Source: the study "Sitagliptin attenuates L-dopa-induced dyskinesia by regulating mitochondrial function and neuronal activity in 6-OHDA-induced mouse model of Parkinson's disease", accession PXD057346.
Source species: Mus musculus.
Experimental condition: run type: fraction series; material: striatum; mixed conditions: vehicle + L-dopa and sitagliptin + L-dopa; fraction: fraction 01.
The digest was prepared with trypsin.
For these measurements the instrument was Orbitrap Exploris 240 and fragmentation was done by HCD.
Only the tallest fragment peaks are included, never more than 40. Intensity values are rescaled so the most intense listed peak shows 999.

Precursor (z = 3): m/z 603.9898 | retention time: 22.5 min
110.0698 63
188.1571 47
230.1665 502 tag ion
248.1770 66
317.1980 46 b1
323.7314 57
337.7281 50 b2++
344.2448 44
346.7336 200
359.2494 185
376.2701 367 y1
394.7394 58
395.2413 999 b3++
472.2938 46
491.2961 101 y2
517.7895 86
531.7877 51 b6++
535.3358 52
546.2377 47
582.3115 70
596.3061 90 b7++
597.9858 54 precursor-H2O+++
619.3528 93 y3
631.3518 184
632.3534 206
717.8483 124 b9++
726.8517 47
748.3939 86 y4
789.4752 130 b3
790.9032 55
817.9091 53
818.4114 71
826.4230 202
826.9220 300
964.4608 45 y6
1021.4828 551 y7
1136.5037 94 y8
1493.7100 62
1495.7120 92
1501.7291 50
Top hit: (+229.16)-SK(+229.16)N(+0.98)GSEEQDK(+229.16)
Conf.: 0.99
Modified residues: a TMT 6/10/11-plex tag on the N-terminus, a TMT 6/10/11-plex tag on K2, deamidation on N3 and a TMT 6/10/11-plex tag on K10
Formula: C67[13C]12H131N16[15N]3O28
Monoisotopic mass: 1808.9725 Da
Precursor error: -13.7 ppm
Backbone bonds with an ion: 8 of 9
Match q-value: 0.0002
Protein: Kinectin (Ktn1, Q61595)
Protein positions: 172-181
Organism: Mus musculus